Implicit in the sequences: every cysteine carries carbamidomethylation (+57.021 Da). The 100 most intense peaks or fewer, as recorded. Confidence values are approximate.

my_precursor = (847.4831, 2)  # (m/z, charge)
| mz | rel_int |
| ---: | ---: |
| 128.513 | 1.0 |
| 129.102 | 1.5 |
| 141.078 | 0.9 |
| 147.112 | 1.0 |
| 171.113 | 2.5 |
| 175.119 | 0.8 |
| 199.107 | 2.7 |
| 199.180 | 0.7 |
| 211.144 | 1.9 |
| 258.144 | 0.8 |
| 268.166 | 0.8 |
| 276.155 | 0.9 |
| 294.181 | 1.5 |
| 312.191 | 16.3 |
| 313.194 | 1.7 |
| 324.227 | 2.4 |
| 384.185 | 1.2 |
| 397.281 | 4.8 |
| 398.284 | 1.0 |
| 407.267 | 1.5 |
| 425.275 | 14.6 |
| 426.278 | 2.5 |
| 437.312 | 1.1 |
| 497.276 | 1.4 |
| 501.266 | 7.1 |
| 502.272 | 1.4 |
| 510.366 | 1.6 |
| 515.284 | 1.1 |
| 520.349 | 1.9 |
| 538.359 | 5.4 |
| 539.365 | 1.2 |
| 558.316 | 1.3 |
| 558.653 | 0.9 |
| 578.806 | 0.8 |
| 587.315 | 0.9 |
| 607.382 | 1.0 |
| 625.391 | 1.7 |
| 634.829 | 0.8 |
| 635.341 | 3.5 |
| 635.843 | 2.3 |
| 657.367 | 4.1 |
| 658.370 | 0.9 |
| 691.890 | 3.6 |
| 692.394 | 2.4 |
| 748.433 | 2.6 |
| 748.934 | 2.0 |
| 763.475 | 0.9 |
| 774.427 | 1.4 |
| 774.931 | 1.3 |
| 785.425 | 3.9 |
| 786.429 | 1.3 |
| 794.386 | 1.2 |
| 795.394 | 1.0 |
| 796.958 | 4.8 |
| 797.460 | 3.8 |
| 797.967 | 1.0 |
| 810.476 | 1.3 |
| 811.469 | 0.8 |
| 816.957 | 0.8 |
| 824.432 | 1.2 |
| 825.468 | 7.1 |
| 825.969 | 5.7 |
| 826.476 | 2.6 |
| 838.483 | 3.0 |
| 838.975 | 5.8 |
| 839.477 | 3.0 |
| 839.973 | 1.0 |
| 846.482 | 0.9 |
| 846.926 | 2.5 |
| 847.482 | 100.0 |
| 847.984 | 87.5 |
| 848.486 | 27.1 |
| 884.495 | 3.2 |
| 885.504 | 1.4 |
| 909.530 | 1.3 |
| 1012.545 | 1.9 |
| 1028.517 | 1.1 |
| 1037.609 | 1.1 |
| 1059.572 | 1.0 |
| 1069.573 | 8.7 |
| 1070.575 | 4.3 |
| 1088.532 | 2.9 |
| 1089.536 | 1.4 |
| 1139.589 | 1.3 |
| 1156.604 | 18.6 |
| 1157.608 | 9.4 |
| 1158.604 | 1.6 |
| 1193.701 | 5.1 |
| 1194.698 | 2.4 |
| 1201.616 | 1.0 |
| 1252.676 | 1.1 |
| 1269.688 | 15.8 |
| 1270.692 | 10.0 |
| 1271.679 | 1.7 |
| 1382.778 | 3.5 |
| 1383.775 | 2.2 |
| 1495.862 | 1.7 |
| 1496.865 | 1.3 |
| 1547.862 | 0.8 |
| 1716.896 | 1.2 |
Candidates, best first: {"TPLIISGQVQRPQEK": "confident, 99%"}
PTMs: none | Calculated mass: 1692.9523 Da | Matched intensity: 89% | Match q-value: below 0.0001 | Neutral mass: 1692.952 Da
Assignments: y1-18 129.102; y1 147.112; a2 171.113; b2 199.107; int. PL 211.144; y2-18 258.144; y2 276.155; b3-18 294.181; b3 312.191; b3+i 313.194; int. PLI 324.227; a4 397.281; a4+i 398.284; b4-18 407.267; b4 425.275; b4+i 426.278; int. PLII 437.312; y4 501.266; y4+i 502.272; a5 510.366; b5-18 520.349; b5 538.359; b5+i 539.365; y10^2 578.806; b6-18 607.382; b6 625.391; y5 657.367; y5+i 658.370; y12^2 691.890; y12^2+i 692.394; y13^2 748.433; y13^2+i 748.934; b14^2 774.427; b14^2+i 774.931; y6 785.425; y6+i 786.429; y14^2 796.958; y14^2+i 797.460; y14^2+2i 797.967; b8 810.476; p-18^2 838.483; p-17^2 838.975; p-17^2+i 839.477; p-17^2+2i 839.973; p^2 847.482; p^2+i 847.984; p^2+2i 848.486; y7 884.495; y7+i 885.504; b9 909.530; y8 1012.545; y9 1069.573; y9+i 1070.575; y10-17 1139.589; y10 1156.604; y10+i 1157.608; y10+2i 1158.604; b11 1193.701; b11+i 1194.698; y11 1269.688; y11+i 1270.692; y12 1382.778; y12+i 1383.775; y13 1495.862; y13+i 1496.865; b14 1547.862

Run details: Sample details: organism: Synechococcus; treatment: cyanophage infection. The protease here was trypsin. The spectra come from Q Exactive, and fragmentation was by HCD.